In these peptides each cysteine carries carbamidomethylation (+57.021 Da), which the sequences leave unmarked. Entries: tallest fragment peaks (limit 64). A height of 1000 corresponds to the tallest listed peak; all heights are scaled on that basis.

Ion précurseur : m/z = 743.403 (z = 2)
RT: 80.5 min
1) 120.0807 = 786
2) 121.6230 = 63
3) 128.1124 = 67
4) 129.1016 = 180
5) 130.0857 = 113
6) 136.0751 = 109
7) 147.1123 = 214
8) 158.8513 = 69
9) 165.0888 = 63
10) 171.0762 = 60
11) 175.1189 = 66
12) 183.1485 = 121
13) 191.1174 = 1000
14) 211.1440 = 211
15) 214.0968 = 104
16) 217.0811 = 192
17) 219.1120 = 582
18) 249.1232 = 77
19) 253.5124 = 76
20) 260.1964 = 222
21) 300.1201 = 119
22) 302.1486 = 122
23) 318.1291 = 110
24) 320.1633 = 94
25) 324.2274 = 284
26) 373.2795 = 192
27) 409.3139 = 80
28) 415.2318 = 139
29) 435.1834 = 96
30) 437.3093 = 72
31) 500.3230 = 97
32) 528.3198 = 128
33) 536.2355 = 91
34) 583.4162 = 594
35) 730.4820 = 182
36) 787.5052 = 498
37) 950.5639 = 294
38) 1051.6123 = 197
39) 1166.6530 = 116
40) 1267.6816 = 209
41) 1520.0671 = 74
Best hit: AFTDTYGFPIIIK (confidence 99%)
PTMs: none
Intensity explained: 88%
Bonds covered: 10 of 12
Protein match: Pyruvate carboxylase (ASPBRDRAFT_127560, A0A1L9UI34)
Location: 188-200
Measured neutral mass: 1484.791 Da
Order not shown by the fragments: A1-F2, P9-I10
Fragment assignments:
120.0807,imm. F
129.1016,y1-H2O
130.0857,y1-NH3
136.0751,imm. Y
147.1123,y1
183.1485,internal PI-CO
191.1174,a2
211.1440,internal PI
217.0811,internal TD
219.1120,b2
249.1232,internal FT
260.1964,y2
300.1201,internal TDT-H2O
302.1486,b3-H2O
318.1291,internal TDT
320.1633,b3
324.2274,internal PII
373.2795,y3
415.2318,internal GFPI
435.1834,b4
437.3093,internal PIII
536.2355,b5
583.4162,y5
730.4820,y6
787.5052,y7
950.5639,y8
1051.6123,y9
1166.6530,y10
1267.6816,y11

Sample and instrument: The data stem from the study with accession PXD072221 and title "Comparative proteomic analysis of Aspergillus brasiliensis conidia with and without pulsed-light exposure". Organism of origin: Aspergillus brasiliensis CBS 101740. Experimental condition: strain: CBS 101740; material: conidia; treatment: untreated control; dose: 0 J/cm2. Protease for the digest: trypsin. Analysis was carried out on Q Exactive HF.